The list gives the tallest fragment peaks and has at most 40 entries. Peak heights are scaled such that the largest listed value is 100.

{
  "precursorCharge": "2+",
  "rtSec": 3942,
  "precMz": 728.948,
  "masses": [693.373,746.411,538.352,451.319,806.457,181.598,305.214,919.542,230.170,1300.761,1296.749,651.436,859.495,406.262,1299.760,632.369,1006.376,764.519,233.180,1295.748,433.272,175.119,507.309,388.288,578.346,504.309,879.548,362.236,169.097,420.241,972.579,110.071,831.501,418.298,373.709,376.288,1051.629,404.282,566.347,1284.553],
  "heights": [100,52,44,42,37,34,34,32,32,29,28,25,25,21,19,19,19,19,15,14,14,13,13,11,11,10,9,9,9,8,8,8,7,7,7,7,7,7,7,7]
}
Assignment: (tmtpro)-TTADILSK(tmtpro) [very high]
Modified residues: a TMTpro tag on the N-terminus and a TMTpro tag on K8 | Chemical formula: C52[13C]14H115N11[15N]4O20 | Theoretical neutral mass: 1455.8794 Da | Backbone bonds with an ion: 7 of 7 | Protein match: Kynurenine/alpha-aminoadipate aminotransferase, mitochondrial (Aadat, Q9WVM8) | Precursor neutral mass: 1455.881 Da | Residues whose order the peaks leave open: none
Annotated peaks:
693.373	b4
538.352	y2
451.319	y1
806.457	b5
305.214	intact tag
919.542	b6
651.436	y3
406.262	b1
764.519	y4
507.309	b2
578.346	b3
879.548	y5
1051.629	y7

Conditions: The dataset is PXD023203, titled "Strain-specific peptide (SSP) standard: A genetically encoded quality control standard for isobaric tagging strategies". organism=Mus musculus. Cleavage enzyme: trypsin. Spectra from Orbitrap Eclipse, fragmentation method HCD.